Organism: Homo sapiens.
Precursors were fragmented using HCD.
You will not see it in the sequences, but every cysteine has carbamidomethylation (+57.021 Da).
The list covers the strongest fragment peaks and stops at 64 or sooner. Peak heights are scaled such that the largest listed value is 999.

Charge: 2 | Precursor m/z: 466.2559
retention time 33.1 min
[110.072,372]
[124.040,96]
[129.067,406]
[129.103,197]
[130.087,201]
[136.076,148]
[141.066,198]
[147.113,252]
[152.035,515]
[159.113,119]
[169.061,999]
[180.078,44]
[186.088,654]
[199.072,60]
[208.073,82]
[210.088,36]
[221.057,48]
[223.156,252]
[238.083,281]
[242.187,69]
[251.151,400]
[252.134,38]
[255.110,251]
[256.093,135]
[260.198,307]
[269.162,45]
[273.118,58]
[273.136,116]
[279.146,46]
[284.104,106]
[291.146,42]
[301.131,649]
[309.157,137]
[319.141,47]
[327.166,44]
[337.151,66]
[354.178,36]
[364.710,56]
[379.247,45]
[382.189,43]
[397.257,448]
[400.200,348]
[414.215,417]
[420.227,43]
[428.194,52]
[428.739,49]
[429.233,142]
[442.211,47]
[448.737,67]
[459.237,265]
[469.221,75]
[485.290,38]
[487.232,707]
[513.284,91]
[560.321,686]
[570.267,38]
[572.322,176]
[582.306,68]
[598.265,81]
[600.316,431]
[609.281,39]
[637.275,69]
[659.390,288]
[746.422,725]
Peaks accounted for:
y_1 147.113
y_2 260.198
y_3 397.257
y_4 560.321
y_5 659.390
y_6 746.422
b_2 186.088
b_3 273.118
y_1-H2O 129.103
y_1-NH3 130.087
y_2-H2O 242.187
y_3-H2O 379.247
y_6-H2O(2+) 364.710
y_7-H2O(2+) 428.739
y_7-NH3(2+) 429.233
b_2-NH3 169.061
b_3-H2O 255.110
b_3-NH3 256.093
b_4-H2O 354.178
int. HI-CO 223.156
int. HI 251.151
int. YH-CO 273.136
int. YH 301.131
int. VYH 400.200
int. YHI 414.215
int. SVYH 487.232
int. VYHI 513.284
immonium H 110.072
immonium Y 136.076
Likeliest peptide: GQSVYHIK [0.99]
Modified residues: none; Chemical formula: C42H66N12O12; Calculated mass: 930.4923 Da; Precursor error: +5.3 ppm; Intensity explained: 70%; Source protein: Ubiquitin carboxyl-terminal hydrolase MINDY-2 (MINDY2, Q8NBR6); Taxon: Homo sapiens; Measured neutral mass: 930.497 Da